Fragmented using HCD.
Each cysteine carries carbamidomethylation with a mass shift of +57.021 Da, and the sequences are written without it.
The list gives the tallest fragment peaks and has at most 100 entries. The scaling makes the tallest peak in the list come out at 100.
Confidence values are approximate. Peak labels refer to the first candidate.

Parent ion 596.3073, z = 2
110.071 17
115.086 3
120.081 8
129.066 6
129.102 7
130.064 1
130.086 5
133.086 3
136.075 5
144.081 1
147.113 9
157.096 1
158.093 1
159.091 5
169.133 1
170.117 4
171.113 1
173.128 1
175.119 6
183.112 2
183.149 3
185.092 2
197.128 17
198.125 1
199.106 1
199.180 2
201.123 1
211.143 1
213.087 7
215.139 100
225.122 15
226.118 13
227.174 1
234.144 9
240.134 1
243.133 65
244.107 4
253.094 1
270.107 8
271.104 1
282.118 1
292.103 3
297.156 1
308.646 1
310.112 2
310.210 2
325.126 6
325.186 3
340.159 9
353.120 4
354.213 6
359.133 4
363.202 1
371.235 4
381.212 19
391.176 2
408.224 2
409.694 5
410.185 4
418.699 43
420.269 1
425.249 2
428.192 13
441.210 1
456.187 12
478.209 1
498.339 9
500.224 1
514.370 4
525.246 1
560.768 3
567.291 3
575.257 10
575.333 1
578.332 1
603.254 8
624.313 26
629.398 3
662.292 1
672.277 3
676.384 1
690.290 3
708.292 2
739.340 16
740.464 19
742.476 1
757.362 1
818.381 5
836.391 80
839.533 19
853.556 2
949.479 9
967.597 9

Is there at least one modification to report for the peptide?
None.

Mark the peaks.
147.113: y1 | 234.144: y2 | 381.212: y3 | 567.291: y4 | 624.313: y5 | 739.340: y6 | 836.391: y7 | 418.699: y7(2+) | 949.479: y8 | 243.133: b2 | 129.102: y1-H2O | 130.086: y1-NH3 | 363.202: y3-H2O | 818.381: y7-H2O | 409.694: y7-H2O(2+) | 410.185: y7-NH3(2+) | 225.122: b2-H2O | 215.139: a2 | 183.149: internal IP-CO | 185.092: internal PD-CO | 199.180: internal II-CO | 211.143: internal IP | 213.087: internal PD | 227.174: internal II | 244.107: internal GW | 270.107: internal PDG | 359.133: internal DGW | 391.176: internal GWF | 456.187: internal PDGW | 478.209: internal GWFS | 603.254: internal PDGWF | 690.290: internal PDGWFS | 120.081: imm F | 159.091: imm W

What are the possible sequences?
EIIPDGWFSK
Confidence: 99%